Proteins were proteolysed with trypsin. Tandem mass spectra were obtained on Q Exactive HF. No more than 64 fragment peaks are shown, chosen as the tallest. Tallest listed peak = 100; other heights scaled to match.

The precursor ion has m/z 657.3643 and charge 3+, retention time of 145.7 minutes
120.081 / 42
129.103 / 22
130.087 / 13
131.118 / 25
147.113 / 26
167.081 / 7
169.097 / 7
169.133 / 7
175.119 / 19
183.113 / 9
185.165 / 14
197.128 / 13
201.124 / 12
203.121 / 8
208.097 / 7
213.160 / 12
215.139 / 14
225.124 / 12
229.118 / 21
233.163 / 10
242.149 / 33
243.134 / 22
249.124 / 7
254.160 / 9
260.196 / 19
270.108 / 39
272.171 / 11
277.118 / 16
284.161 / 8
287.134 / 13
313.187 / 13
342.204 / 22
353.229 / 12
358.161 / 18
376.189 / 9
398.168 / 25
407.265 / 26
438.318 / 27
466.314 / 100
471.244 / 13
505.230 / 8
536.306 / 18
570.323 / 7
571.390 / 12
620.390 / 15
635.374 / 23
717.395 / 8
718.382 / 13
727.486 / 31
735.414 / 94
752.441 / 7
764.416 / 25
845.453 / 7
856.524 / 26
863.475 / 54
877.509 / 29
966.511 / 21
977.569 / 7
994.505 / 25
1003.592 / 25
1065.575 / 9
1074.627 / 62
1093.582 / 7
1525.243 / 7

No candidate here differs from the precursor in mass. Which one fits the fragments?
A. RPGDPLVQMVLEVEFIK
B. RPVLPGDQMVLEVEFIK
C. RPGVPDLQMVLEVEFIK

Choose B, RPVLPGDQMVLEVEFIK.

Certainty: very strong, 99%
Peak annotations: 120.08 [imm F] | 129.10 [y_1-H2O] | 130.09 [y_1-NH3] | 147.11 [y_1] | 169.13 [int. PV-CO] | 185.17 [int. VL-CO] | 197.13 [int. PV] | 201.12 [int. EV-CO] | 213.16 [int. VL] | 215.14 [int. LE-CO] | 225.12 [int. LE-H2O] | 229.12 [int. EV] | 243.13 [int. LE] | 249.12 [int. EF-CO] | 254.16 [b_2] | 260.20 [y_2] | 270.11 [int. PGD] | 277.12 [int. EF] | 342.20 [int. VLE] | 353.23 [b_3] | 358.16 [int. EVE] | 376.19 [int. VEF] | 398.17 [int. PGDQ] | 407.27 [y_3] | 438.32 [a_4] | 466.31 [b_4] | 471.24 [int. LEVE] | 505.23 [int. EVEF] | 536.31 [y_4] | 620.39 [b_6] | 635.37 [y_5] | 717.40 [b_7-H2O] | 718.38 [b_7-NH3] | 735.41 [b_7] | 764.42 [y_6] | 845.45 [b_8-H2O] | 863.48 [b_8] | 877.51 [y_7] | 994.51 [b_9] | 1093.58 [b_10]